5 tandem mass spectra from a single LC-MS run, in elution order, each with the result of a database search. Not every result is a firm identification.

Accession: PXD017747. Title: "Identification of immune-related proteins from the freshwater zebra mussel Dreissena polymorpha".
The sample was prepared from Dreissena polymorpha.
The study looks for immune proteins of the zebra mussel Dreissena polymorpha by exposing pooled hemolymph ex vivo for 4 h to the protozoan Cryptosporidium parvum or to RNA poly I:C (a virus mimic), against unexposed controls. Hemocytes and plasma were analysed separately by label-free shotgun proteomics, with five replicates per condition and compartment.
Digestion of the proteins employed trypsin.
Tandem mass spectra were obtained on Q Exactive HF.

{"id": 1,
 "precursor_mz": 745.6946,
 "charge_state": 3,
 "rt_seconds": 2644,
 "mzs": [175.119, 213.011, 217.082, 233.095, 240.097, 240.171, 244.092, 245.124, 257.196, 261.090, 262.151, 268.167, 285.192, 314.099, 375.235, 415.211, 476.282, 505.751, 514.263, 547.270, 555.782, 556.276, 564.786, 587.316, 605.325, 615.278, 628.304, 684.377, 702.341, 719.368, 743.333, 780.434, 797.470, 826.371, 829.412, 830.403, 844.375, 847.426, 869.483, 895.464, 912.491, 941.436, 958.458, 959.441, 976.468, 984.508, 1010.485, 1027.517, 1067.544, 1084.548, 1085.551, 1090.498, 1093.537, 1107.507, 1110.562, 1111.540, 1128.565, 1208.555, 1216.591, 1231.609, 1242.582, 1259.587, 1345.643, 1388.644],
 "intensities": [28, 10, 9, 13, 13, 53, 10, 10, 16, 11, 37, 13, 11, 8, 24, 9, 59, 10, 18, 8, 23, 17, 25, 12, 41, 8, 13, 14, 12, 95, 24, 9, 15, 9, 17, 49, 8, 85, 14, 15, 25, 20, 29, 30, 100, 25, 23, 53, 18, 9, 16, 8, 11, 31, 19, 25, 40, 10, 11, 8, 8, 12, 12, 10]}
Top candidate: K[+43.0058]IQRDLDDTMEQNETLSR (prob. 90%)
Peaks accounted for: y1 = 175.119, int(DT) = 217.082, int(TM) = 233.095, int(NE) = 244.092, y2-NH3 = 245.124, a2 = 257.196, int(ME) = 261.090, y2 = 262.151, b2-NH3 = 268.167, b2 = 285.192, y3 = 375.235, y7-H2O++ = 415.211, y4 = 476.282, b8-NH3++ = 505.751, b8++ = 514.263, b9-H2O++ = 555.782, b9-NH3++ = 556.276, b9++ = 564.786, y5-H2O = 587.316, y5 = 605.325, b5 = 684.377, y6-NH3 = 702.341, y6 = 719.368, b6-NH3 = 780.434, b6 = 797.470, y7-H2O = 829.412, y7-NH3 = 830.403, y7 = 847.426, b7-NH3 = 895.464, b7 = 912.491, y8-H2O = 958.458, y8-NH3 = 959.441, y8 = 976.468, b8-NH3 = 1010.485, b8 = 1027.517, y9 = 1107.507, b9-H2O = 1110.562, b9-NH3 = 1111.540, b9 = 1128.565, y10 = 1208.555, b10-NH3 = 1242.582, b11 = 1388.644

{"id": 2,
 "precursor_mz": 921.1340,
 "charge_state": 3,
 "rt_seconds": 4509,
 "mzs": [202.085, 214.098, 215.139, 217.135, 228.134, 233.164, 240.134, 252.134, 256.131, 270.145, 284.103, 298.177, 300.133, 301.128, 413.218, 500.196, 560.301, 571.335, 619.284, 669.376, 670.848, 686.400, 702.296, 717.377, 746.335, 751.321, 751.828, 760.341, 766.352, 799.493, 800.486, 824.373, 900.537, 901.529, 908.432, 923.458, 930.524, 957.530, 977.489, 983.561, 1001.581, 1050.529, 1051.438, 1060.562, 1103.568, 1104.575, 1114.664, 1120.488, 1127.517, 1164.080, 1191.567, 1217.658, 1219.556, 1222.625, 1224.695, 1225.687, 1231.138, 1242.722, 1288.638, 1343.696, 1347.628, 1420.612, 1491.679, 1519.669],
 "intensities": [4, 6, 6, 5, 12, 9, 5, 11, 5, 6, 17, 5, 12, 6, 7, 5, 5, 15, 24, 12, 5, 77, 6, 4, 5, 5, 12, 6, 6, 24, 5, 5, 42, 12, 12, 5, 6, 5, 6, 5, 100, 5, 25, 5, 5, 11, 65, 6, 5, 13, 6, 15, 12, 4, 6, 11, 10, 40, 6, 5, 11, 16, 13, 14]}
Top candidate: WNGYC[+57.0215]VRDPASNVQITTIPW[+15.9949]IVR (prob. 35%)
Peaks accounted for: int(SN) = 202.085, int(IT) = 215.139, int(VQ) = 228.134, int(PAS) = 256.131, b2-NH3 = 284.103, int(PW[+15.9949]) = 300.133, b2 = 301.128, int(IPW[+15.9949]) = 413.218, y4-H2O = 571.335, y5-NH3 = 669.376, y5 = 686.400, b12-NH3++ = 702.296, b13-NH3++ = 751.828, b13++ = 760.341, y6 = 799.493, b14++ = 824.373, y7 = 900.537, y8-H2O = 983.561, y8 = 1001.581, b8 = 1051.438, y9 = 1114.664, y21-NH3++ = 1222.625, y10-H2O = 1224.695, y10-NH3 = 1225.687, y21++ = 1231.138, y10 = 1242.722, b12 = 1420.612, a13 = 1491.679, b13 = 1519.669

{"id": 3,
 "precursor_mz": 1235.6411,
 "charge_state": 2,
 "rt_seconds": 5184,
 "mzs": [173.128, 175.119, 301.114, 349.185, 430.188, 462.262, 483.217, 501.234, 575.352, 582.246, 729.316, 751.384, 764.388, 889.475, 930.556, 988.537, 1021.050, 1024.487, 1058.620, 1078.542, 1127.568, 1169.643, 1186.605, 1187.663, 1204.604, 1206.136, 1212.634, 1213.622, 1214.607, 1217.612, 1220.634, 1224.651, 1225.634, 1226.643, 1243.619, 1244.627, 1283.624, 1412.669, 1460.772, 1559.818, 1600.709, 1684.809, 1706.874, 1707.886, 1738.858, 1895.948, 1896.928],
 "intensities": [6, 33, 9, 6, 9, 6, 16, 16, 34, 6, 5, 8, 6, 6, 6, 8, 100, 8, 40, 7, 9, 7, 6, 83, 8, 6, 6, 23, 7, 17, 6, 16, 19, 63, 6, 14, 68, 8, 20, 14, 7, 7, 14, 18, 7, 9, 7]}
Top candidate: no confident match

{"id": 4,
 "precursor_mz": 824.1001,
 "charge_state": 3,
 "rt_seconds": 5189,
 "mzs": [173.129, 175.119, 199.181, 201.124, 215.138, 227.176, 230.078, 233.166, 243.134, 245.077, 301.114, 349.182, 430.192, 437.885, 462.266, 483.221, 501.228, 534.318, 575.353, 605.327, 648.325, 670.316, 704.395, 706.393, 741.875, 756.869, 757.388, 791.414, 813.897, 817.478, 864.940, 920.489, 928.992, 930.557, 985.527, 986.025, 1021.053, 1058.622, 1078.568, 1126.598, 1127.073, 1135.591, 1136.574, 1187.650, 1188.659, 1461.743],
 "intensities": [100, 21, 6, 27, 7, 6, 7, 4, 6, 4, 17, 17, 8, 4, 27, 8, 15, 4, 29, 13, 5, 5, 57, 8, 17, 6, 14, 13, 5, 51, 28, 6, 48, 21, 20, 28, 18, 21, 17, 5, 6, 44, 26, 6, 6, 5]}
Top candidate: SINDAIKFVGTDEGALIEILSSR with a sodium ion in place of a proton (+21.982 Da); the site is not settled (prob. 90%)
Peaks accounted for: a2 = 173.129, y1 = 175.119, int(LI-CO) = 199.181, b2 = 201.124, int(IE-CO) = 215.138, int(LI) = 227.176, int(ND) = 230.078, int(IE) = 243.134, int(NDA) = 301.114, y3 = 349.182, b4 = 430.192, y4 = 462.266, b5-H2O = 483.221, b5 = 501.228, y5 = 575.353, y11++ = 605.327, y6 = 704.395, y14++ = 741.875, y21+++ = 757.388, y15++ = 791.414, y7 = 817.478, y16++ = 864.940, y17-NH3++ = 920.489, y17++ = 928.992, y8 = 930.557, y18++ = 985.527, y18++ 13C = 986.025, y19++ = 1021.053, y10 = 1058.622, y20++ = 1078.568, y21-H2O++ = 1126.598, y21-NH3++ = 1127.073, y21++ = 1135.591

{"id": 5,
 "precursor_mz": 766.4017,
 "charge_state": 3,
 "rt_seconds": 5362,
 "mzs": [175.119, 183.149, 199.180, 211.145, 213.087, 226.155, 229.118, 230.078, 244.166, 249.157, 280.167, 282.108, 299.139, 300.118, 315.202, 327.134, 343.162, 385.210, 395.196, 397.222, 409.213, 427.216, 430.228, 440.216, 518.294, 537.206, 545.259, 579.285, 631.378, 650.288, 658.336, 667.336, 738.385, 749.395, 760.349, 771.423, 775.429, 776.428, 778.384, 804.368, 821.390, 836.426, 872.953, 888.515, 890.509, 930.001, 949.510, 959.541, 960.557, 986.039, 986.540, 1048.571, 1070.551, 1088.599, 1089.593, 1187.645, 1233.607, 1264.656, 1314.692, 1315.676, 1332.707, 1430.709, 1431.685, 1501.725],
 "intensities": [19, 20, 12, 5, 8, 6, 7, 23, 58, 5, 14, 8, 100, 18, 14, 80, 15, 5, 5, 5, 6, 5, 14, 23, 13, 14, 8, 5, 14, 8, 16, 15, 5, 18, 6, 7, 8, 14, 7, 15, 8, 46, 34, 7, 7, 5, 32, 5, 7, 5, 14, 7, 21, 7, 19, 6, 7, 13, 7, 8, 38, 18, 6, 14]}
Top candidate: YYILPDSLPLDTLLIDDAPK plus a sodium ion in place of a proton (+21.982 Da), site not determined (prob. 90%)
Peaks accounted for: int(LP-CO) = 183.149, int(LP) = 211.145, int(PD) = 213.087, y2-H2O = 226.155, int(ID) = 229.118, y2 = 244.166, int(PDS-H2O) = 282.108, a2 = 299.139, int(PDS) = 300.118, y3 = 315.202, b2 = 327.134, y4 = 430.228, b3 = 440.216, y5 = 545.259, y6 = 658.336, y7 = 771.423, y16++ = 872.953, y18++ = 986.039, y12-H2O = 1314.692, y12-NH3 = 1315.676, y12 = 1332.707